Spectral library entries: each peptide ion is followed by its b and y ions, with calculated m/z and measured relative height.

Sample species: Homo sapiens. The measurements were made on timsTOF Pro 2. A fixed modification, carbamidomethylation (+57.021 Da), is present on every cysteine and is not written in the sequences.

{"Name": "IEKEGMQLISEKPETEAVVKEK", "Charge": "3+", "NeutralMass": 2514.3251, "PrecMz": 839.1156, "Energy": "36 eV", "data": [[243.134, 493, "b2"], [500.271, 742, "b4"], [565.300, 61, "b10 2+"], [565.309, 851, "y10 2+"], [602.387, 722, "y5"], [629.356, 959, "y11 2+"], [688.333, 398, "b6"], [693.877, 567, "y12 2+"], [737.393, 999, "y13 2+"], [802.467, 162, "y7"], [816.392, 790, "b7"], [903.515, 823, "y8"], [914.507, 756, "y16 2+"], [929.476, 945, "b8"], [1007.014, 506, "b18 2+"], [1008.538, 513, "y18 2+"], [1073.059, 763, "y19 2+"], [1129.592, 500, "b10"], [1129.610, 371, "y10"], [1137.106, 783, "y20 2+"], [1201.628, 391, "y21 2+"], [1258.635, 587, "b11"], [1473.780, 506, "y13"]]}

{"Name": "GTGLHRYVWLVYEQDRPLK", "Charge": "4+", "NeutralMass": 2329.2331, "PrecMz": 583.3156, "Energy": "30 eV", "data": [[257.179, 87, "y4 2+"], [260.197, 69, "y2"], [311.675, 106, "b6 2+"], [329.182, 82, "b4"], [357.250, 60, "y3"], [378.722, 107, "y6 2+"], [393.206, 328, "b7 2+"], [442.741, 617, "b8 2+"], [443.243, 324, "y7 2+"], [466.241, 101, "b5"], [513.351, 183, "y4"], [524.775, 383, "y8 2+"], [535.780, 324, "b9 2+"], [574.309, 651, "y9 2+"], [592.322, 999, "b10 2+"], [622.342, 350, "b6"], [628.378, 293, "y5"], [630.851, 393, "y10 2+"], [641.856, 551, "b11 2+"], [723.388, 240, "b12 2+"], [723.891, 466, "y11 2+"], [756.436, 388, "y6"], [773.425, 161, "y12 2+"], [785.405, 132, "b7"], [787.909, 105, "b13 2+"], [854.956, 110, "y13 2+"], [884.474, 237, "b8"], [885.479, 405, "y7"], [909.452, 85, "b15 2+"], [987.503, 102, "b16 2+"], [1001.536, 27, "y15 2+"], [1048.542, 304, "y8"], [1070.553, 63, "b9"], [1086.589, 108, "y17 2+"], [1147.611, 224, "y9"], [1183.637, 136, "b10"], [1260.695, 102, "y10"], [1282.705, 36, "b11"], [1445.769, 32, "b12"], [1446.774, 60, "y11"]]}

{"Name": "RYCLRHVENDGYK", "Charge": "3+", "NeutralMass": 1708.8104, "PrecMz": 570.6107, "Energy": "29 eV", "data": [[310.176, 444, "y2"], [367.198, 310, "y3"], [443.727, 370, "b6 2+"], [480.202, 389, "b3"], [481.222, 740, "y8 2+"], [482.225, 453, "y4"], [493.261, 439, "b7 2+"], [559.273, 833, "y9 2+"], [614.804, 365, "b9 2+"], [672.317, 999, "b10 2+"], [700.828, 800, "b11 2+"], [725.310, 301, "y6"], [749.388, 370, "b5"], [777.362, 675, "y12 2+"], [782.360, 800, "b12 2+"], [961.437, 421, "y8"]]}